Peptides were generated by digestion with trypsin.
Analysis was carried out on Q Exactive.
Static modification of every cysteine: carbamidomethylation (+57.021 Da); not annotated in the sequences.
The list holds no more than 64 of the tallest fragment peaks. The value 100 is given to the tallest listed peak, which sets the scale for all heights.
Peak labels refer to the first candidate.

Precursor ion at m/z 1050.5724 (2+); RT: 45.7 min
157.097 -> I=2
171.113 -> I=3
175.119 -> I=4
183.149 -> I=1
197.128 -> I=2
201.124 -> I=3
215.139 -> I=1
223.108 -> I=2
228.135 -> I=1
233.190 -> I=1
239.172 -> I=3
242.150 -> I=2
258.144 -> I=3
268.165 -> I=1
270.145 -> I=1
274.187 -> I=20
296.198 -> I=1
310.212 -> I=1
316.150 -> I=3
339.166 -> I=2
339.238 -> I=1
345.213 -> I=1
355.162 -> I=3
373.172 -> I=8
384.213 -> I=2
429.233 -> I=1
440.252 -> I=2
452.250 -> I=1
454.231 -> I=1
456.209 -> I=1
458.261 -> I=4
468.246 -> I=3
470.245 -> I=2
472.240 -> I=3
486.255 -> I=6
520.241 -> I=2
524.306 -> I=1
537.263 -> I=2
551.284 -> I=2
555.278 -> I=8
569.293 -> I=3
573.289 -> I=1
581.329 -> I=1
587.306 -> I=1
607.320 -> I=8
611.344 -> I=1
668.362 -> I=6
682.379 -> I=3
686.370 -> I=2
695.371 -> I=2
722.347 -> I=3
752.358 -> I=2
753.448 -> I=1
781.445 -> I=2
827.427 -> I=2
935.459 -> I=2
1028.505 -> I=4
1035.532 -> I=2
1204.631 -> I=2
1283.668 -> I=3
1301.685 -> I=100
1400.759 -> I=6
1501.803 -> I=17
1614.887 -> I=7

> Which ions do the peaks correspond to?
* 175.119 = y1+
* 274.187 = y2+
* 607.320 = y5+
* 722.347 = y6+
* 935.459 = y8+
* 1204.631 = y11+
* 1301.685 = y12+
* 1400.759 = y13+
* 1501.803 = y14+
* 1614.887 = y15+
* 171.113 = b2+
* 258.144 = b3+
* 373.172 = b4+
* 486.255 = b5+
* 1283.668 = y12-H2O+
* 355.162 = b4-H2O+
* 468.246 = b5-H2O+
* 581.329 = b6-H2O+
* 682.379 = b7-H2O+
* 781.445 = b8-H2O+
* 458.261 = a5+
* 197.128 = internal VP
* 201.124 = internal IS
* 215.139 = internal IT
* 268.165 = internal PGL
* 316.150 = internal ISD
* 429.233 = internal ISDI

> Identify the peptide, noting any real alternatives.
GISDIITVPGLVNVDFADVR, probability 0.99

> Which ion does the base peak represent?
m/z 1301.685 is identified as y12+, representing the last 12 residues (PGLVNVDFADVR), charge 1+.